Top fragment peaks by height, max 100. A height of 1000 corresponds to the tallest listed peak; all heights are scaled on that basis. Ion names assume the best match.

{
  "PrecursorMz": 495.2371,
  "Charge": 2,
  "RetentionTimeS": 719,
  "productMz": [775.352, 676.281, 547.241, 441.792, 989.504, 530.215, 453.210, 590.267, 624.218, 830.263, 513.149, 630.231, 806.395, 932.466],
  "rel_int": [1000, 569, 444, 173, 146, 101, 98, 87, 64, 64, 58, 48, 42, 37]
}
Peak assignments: 775.352 is y7; 676.281 is y6; 547.241 is y5; 530.215 is y5-NH3
Interpretation: TIVEEVQDG, probability 60%
Precursor neutral mass: 988.460 Da

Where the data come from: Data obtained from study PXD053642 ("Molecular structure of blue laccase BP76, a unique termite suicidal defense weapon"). The biological material was derived from Neocapritermes taracua. Purified BP76 reduced with TCEP, alkylated with chloroacetamide, digested with LysC then trypsin; nanoLC on C18 (5–35% ACN, 35 min) coupled to timsTOF SCP, positive-mode DDA PASEF. Recorded for this sample: material: purified blue laccase BP76 protein; extract: LysC and trypsin digest. Digested with trypsin. Which instrument? timsTOF SCP.